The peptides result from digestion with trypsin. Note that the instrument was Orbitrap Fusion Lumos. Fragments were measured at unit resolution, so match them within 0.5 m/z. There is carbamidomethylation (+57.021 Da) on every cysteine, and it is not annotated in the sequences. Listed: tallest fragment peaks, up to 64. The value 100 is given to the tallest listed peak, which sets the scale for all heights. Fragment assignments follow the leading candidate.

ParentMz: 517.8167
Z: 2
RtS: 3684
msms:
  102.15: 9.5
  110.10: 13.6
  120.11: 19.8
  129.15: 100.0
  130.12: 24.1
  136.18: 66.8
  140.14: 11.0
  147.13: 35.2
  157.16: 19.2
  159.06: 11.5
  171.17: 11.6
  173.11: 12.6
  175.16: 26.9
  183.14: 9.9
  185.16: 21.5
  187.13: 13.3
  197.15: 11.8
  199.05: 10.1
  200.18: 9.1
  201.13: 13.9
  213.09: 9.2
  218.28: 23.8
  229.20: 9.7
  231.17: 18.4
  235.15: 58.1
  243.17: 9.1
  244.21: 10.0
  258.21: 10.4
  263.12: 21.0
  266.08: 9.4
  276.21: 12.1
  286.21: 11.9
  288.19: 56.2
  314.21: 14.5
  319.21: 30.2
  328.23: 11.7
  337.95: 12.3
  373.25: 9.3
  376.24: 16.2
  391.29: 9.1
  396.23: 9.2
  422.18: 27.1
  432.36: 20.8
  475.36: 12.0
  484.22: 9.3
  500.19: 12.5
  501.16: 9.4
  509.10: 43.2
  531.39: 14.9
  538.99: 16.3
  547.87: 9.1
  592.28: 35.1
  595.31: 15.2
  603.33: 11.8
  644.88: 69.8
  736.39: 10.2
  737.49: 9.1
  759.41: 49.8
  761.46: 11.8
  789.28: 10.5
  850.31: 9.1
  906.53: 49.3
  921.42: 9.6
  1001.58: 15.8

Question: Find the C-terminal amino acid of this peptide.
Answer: Lysine [K].

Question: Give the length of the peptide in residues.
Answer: 9 amino acid residues.

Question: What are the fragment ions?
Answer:
120.11 Imm-F
129.15 y1-H2O
147.13 y1
201.13 y2-NH3
218.28 y2
258.21 b2-H2O
276.21 b2
319.21 y3
373.25 b3-H2O
391.29 b3
432.36 y4
509.10 prec-H2O²⁺
531.39 y5
603.33 b5
759.41 y7
906.53 y8

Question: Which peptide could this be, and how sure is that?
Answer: KFDLVITAK [99%]

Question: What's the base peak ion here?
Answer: The ion y1-H2O accounts for m/z 129.15: the last residue (K), charge 1+ after loss of water.

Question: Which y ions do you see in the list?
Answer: y1, y2, y3, y4, y5, y7 and y8.

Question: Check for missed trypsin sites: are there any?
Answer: 1, located after K1.

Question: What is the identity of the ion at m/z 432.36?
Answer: At m/z 432.36 the ion is y4, which denotes the last 4 residues (ITAK), charge 1+.